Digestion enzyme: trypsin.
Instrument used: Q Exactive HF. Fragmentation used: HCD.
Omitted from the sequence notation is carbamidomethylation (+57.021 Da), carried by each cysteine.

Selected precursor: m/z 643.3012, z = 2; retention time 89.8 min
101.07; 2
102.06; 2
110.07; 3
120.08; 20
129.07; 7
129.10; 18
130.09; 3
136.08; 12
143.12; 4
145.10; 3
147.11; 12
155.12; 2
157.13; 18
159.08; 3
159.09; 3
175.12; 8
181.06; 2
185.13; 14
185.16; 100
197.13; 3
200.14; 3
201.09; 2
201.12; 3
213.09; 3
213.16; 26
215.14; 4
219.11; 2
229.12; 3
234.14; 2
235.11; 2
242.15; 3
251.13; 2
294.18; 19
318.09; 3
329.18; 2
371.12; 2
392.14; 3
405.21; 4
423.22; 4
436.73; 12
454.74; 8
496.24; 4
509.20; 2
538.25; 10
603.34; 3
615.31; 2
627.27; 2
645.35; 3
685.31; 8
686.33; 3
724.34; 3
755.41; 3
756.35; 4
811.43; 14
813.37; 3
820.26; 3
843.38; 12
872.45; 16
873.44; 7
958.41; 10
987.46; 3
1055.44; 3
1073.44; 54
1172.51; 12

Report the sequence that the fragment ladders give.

Precursor at m/z 643.3012 and 2+, hence neutral mass 1284.588 Da.

In the y series, reading runs from the C-terminus and begins at water plus a proton (19.018):
y1 147.11: +128.09 = K
y2 294.18: +147.07 = F
y3 423.22: +129.04 = E
y4 538.25: +115.03 = D
y5 685.31: +147.06 = F
y6 756.35: +71.04 = A
y7 843.38: +87.03 = S
y8 958.41: +115.03 = D
y9 1073.44: +115.03 = D
y10 1172.51: +99.07 = V
Subtracting the last y ion from MH+: 113.09 = L/I

The matching peptide is IVDDSAFDEFK; 1284.587 Da is its calculated mass. The mass differences alone cannot distinguish L from I.

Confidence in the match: 0.99
Matched peaks: [(185.16, "a2"), (1073.44, "y9"), (213.16, "b2"), (120.08, "imm F"), (294.18, "y2"), (129.10, "y1-H2O"), (1172.51, "y10"), (843.38, "y7"), (147.11, "y1"), (538.25, "y4"), (958.41, "y8"), (685.31, "y5"), (423.22, "y3"), (405.21, "y3-H2O"), (756.35, "y6"), (130.09, "y1-NH3"), (1055.44, "y9-H2O"), (318.09, "int. DDS"), (159.08, "int. SA"), (219.11, "int. AF"), (102.06, "imm E")]